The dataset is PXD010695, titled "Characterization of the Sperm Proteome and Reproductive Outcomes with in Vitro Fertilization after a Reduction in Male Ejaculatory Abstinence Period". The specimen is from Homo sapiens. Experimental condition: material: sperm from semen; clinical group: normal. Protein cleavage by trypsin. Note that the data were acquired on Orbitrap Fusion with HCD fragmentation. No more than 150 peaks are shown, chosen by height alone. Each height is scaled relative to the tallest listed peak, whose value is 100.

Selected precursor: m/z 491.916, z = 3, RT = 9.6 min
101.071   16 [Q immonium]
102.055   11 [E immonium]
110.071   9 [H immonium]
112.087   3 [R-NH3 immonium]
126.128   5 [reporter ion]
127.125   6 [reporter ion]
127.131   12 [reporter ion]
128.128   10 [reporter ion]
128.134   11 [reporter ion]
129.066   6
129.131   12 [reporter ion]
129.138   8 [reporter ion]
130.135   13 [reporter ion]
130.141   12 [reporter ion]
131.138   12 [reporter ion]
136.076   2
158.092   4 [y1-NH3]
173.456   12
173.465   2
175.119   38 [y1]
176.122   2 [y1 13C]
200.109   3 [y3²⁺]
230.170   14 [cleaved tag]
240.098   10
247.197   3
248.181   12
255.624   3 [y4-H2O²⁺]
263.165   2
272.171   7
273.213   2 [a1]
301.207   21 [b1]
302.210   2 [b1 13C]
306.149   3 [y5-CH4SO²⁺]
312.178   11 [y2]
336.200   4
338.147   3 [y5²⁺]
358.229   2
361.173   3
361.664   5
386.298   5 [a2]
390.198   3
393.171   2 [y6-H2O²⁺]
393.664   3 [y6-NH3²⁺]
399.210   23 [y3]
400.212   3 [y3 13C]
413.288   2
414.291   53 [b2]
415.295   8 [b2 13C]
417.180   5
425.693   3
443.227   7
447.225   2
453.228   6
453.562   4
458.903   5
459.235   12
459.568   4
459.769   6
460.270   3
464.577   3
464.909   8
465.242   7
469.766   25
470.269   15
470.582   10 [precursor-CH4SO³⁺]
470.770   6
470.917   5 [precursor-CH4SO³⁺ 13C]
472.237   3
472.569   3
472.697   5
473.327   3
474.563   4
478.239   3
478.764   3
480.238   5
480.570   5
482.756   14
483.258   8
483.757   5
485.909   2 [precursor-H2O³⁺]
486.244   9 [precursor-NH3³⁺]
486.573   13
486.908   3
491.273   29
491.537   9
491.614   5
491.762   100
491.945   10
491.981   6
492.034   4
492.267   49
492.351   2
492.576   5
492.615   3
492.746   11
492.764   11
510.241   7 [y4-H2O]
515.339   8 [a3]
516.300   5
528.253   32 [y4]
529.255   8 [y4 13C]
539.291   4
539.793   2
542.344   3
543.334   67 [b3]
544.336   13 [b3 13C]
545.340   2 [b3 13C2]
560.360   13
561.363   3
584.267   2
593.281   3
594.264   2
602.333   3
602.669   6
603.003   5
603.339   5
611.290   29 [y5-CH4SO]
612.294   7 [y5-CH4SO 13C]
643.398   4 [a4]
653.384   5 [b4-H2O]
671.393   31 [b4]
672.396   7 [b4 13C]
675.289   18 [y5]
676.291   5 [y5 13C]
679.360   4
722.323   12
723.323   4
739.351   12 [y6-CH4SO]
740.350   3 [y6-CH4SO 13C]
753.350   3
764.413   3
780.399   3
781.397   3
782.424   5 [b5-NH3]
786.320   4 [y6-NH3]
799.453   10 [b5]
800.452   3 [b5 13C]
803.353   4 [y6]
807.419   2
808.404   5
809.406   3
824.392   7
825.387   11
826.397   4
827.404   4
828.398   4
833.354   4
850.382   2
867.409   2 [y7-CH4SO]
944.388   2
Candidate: [TMT6plex]-ALEQQM[Oxidation]ESHR - 0.99
Mods: a TMT 6/10/11-plex tag on the N-terminus and oxidation on M6 | Backbone bonds with an ion: 9 of 9 | Protein match: Kinesin heavy chain isoform 5C (KIF5C, O60282) | Organism: Homo sapiens | Neutral mass: 1472.726 Da